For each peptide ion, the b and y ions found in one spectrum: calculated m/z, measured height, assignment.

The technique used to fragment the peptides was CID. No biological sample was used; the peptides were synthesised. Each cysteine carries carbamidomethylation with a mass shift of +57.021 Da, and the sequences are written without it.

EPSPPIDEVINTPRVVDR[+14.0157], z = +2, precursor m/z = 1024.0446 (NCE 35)
591.851	3	y10^2
621.324	1	b6
656.373	36	y11^2
736.351	3	b7
755.452	2	y6
818.954	4	y14^2
867.481	25	y15^2
910.997	72	y16^2
959.523	100	y17^2
970.543	3	y8
1077.546	1	b10
1182.695	1	y10
1311.738	7	y11
1545.791	2	b14
1858.954	10	b17

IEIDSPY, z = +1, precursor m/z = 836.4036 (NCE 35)
243.134	4	b2
279.134	26	y2
356.218	7	b3
366.166	17	y3
471.245	3	b4
481.193	6	y4
558.277	100	b5
594.277	17	y5
655.330	10	b6
723.320	2	y6

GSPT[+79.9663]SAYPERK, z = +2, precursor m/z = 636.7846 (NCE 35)
242.114	2	b3
303.214	25	y2
423.128	6	b4
425.725	7	y7^2
432.257	3	y3
510.160	3	b5
516.232	100	y8^2
529.309	89	y4
563.732	17	b10^2
564.758	46	y9^2
581.197	5	b6
608.274	13	y10^2
692.373	32	y5
744.260	6	b7
763.410	18	y6
841.313	1	b8
850.442	33	y7
970.355	5	b9
1031.456	2	y8
1126.456	5	b10
1128.509	1	y9

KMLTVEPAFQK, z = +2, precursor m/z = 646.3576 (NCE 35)
260.143	8	b2
275.171	5	y2
373.227	15	b3
400.223	2	b7^2
422.240	11	y3
460.248	2	y8^2
474.274	11	b4
493.277	3	y4
509.276	2	b9^2
516.790	2	y9^2
573.343	47	b5
582.310	9	y10^2
590.330	98	y5
702.385	53	b6
719.372	55	y6
799.438	2	b7
818.441	49	y7
870.475	20	b8
919.488	88	y8
1017.544	25	b9
1032.572	100	y9
1145.602	25	b10
1163.613	85	y10

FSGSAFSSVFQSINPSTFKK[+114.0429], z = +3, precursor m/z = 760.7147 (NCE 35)
235.108	5	b2
261.156	10	y1
268.663	2	y3^2
319.187	1	y4^2
379.161	4	b4
389.251	5	y2
411.229	9	y6^2
450.198	7	b5
468.251	10	y7^2
524.793	10	y8^2
536.319	6	y3
568.309	4	y9^2
597.267	13	b6
632.338	6	y10^2
637.367	11	y4
684.299	6	b7
705.872	19	y11^2
724.399	13	y5
771.331	4	b8
798.923	19	y13^2
821.452	32	y6
842.439	33	y14^2
870.399	7	b9
915.973	29	y15^2
935.495	28	y7
951.491	17	y16^2
995.007	53	y17^2
1010.494	6	b19^2
1017.468	6	b10
1023.518	100	y18^2
1048.579	12	y8
1067.034	33	y19^2
1135.611	4	y9
1145.526	4	b11
1232.558	3	b12
1263.669	1	y10
1410.738	2	y11
1459.685	3	b14

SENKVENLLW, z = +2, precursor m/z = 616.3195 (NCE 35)
205.097	33	y1
217.082	2	b2
318.181	23	y2
431.265	4	y3
457.733	19	b8^2
459.220	9	b4
514.275	33	b9^2
545.308	8	y4
558.288	10	b5
572.803	1	y9^2
674.351	7	y5
687.331	19	b6
773.419	4	y6
801.374	10	b7
901.514	1	y7
914.458	37	b8
1015.557	6	y8
1027.542	100	b9

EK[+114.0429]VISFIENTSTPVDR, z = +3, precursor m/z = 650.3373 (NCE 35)
466.266	1	b7^2
486.267	9	y4
530.787	2	b8^2
566.286	1	y10^2
584.340	1	b4
587.315	7	y5
587.809	3	b9^2
638.333	100	b10^2
674.347	10	y6
681.849	3	b11^2
732.372	3	b12^2
775.394	1	y7
780.899	1	b13^2
818.441	1	b6
889.437	2	y8
931.525	1	b7

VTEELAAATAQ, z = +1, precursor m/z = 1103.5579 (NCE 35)
461.235	6	y5
532.273	3	y6
643.330	11	b6
645.357	3	y7
714.367	40	b7
785.404	100	b8
886.452	63	b9
903.442	3	y9
957.489	89	b10

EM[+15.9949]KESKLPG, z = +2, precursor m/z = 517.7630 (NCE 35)
173.092	100	y2
277.085	4	b2
286.176	20	y3
379.724	10	y7^2
405.180	2	b3
414.271	14	y4
431.721	4	b7^2
453.242	63	y8^2
480.247	10	b8^2
501.303	18	y5
534.223	4	b4
630.346	14	y6
749.350	20	b6
758.441	20	y7
862.434	96	b7

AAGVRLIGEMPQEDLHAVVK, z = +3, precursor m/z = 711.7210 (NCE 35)
246.181	5	y2
277.176	2	y5^2
333.719	2	y6^2
341.224	1	b7^2
345.250	2	y3
391.232	1	y7^2
416.287	6	y4
434.256	5	b9^2
455.272	6	b5
499.776	2	b10^2
519.783	2	y9^2
548.303	5	b11^2
553.346	9	y5
568.357	100	b6
612.332	9	b12^2
633.829	35	y11^2
666.430	20	y6
676.853	8	b13^2
681.441	28	b7
698.350	9	y12^2
726.861	3	y13^2
734.367	2	b14^2
738.462	3	b8
781.457	15	y7
783.403	3	y14^2
790.909	5	b15^2
859.438	9	b16^2
867.505	37	b9
894.957	10	b17^2
910.499	22	y8
917.996	2	y16^2
944.491	23	b18^2
967.530	5	y17^2
994.025	17	b19^2
996.041	9	y18^2
998.545	70	b10
1031.559	2	y19^2
1038.558	9	y9
1095.598	1	b11
1135.611	19	y10
1223.656	1	b12
1467.726	1	b14

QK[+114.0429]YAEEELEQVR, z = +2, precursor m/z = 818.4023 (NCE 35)
274.187	12	y2
371.204	7	b2
402.246	43	y3
432.198	4	b6^2
451.733	3	y7^2
496.720	2	b7^2
516.254	4	y8^2
531.289	63	y4
534.267	9	b3
551.772	1	y9^2
553.262	6	b8^2
605.304	6	b4
617.783	16	b9^2
633.304	1	y10^2
644.373	44	y5
681.812	5	b10^2
731.346	5	b11^2
734.347	12	b5
754.373	100	y11^2
773.415	46	y6
863.389	3	b6
902.458	58	y7
992.432	7	b7
1031.500	47	y8
1102.537	52	y9
1105.516	9	b8
1234.559	6	b9
1265.601	55	y10
1362.617	4	b10
1461.686	9	b11

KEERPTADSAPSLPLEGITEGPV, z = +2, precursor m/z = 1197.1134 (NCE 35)
401.203	2	y4
502.251	6	y5
543.289	6	b4
591.791	1	b11^2
615.335	1	y6
672.356	8	y7
691.849	1	b13^2
740.376	13	b14^2
741.389	6	b6
796.918	2	b15^2
801.399	5	y8
812.426	5	b7
861.439	4	b16^2
889.950	3	b17^2
914.483	2	y9
927.453	91	b8
946.492	23	b18^2
997.015	15	b19^2
1011.536	85	y10
1014.485	6	b9
1061.537	89	b20^2
1068.545	8	y21^2
1085.522	70	b10
1090.047	48	b21^2
1124.620	10	y11
1133.066	5	y22^2
1138.574	7	b22^2
1182.575	3	b11
1269.607	4	b12
1308.705	42	y13
1379.742	4	y14
1382.691	100	b13
1466.774	28	y15
1479.744	2	b14
1592.828	9	b15
1721.870	24	b16
1778.892	3	b17
1850.938	3	y19
1891.976	12	b18

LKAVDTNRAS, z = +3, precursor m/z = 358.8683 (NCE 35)
106.050	7	y1
157.115	11	b3^2
177.087	11	y2
242.186	14	b2
264.163	50	b5^2
274.643	46	y5^2
314.687	54	b6^2
332.156	25	y6^2
333.188	29	y3
371.708	7	b7^2
412.292	14	b4
417.209	36	y8^2
447.231	68	y4
449.759	21	b8^2
481.257	54	y9^2
485.277	100	b9^2
527.319	25	b5
548.279	29	y5
628.366	4	b6
663.306	4	y6

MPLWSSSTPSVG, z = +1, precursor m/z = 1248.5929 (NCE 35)
528.264	11	b4
615.296	11	b5
702.328	10	b6
721.336	6	y8
789.360	9	b7
890.408	54	b8
907.416	13	y9
987.460	2	b9
1020.500	9	y10
1074.492	10	b10
1117.552	4	y11
1173.561	100	b11